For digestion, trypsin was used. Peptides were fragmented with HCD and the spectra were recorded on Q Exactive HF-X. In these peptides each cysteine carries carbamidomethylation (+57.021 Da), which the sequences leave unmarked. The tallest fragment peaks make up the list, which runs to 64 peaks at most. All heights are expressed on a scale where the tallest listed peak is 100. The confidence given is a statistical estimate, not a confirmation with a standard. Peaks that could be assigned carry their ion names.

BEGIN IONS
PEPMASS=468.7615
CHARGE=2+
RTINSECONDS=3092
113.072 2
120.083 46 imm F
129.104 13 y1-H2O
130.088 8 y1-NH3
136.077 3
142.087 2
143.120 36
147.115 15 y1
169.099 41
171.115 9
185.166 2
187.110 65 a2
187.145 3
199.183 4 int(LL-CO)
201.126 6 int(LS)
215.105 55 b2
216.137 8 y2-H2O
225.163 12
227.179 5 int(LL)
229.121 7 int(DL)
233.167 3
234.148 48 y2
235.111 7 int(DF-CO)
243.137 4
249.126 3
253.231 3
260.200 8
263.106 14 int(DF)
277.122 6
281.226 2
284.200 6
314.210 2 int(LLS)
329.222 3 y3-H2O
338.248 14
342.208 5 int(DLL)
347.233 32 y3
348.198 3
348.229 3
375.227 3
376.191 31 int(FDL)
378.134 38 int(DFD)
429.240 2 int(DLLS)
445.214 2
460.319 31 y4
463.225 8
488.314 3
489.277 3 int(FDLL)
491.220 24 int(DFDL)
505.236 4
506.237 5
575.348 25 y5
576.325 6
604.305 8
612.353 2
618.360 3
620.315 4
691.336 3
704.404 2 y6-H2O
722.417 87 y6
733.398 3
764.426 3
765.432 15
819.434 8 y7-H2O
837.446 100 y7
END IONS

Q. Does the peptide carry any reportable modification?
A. No, none to report.

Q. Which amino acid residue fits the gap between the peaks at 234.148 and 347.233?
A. That is a gap of 113.085, so it matches leucine or isoleucine (L/I) (residue mass 113.084).

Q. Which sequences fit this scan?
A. VDFDLLSK (firm, 99%)

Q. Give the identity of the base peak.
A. Peak at m/z 837.446, assigned y7: the last 7 residues (DFDLLSK), charge 1+.

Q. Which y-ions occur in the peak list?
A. y1, y2, y3, y4, y5, y6 and y7.

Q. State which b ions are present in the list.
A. b2.

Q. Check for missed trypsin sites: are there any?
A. No site was missed.